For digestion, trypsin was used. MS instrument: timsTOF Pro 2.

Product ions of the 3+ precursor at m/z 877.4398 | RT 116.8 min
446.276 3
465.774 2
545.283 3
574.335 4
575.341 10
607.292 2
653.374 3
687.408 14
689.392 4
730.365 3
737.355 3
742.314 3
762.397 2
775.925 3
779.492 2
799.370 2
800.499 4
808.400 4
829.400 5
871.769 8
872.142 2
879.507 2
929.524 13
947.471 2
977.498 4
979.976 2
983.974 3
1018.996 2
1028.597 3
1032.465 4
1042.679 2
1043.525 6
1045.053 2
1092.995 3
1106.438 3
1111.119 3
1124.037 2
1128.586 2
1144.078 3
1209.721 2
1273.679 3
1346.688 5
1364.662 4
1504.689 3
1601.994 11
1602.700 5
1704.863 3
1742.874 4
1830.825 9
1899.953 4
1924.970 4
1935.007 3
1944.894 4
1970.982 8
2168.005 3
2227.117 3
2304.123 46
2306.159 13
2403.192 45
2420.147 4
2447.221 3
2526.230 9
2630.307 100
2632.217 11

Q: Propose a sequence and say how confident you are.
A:
* NLVW(diox)NAGALHYSDEVEIIQGLTR (prob. 85%)

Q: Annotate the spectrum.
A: 446.276 = y4 | 574.335 = y5 | 687.408 = y6 | 730.365 = b6 | 737.355 = b13^2 | 800.499 = y7 | 871.769 = prec-NH3^3 | 929.524 = y8 | 977.498 = y18-H2O^2 | 1028.597 = y9 | 1043.525 = y19^2 | 1602.700 = b14 | 1830.825 = b16 | 2168.005 = b19-NH3 | 2304.123 = y20 | 2403.192 = y21 | 2630.307 = prec

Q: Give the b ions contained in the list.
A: b6, b13, b14 and b16.

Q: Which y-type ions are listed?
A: y4, y5, y6, y7, y8, y9, y19, y20 and y21.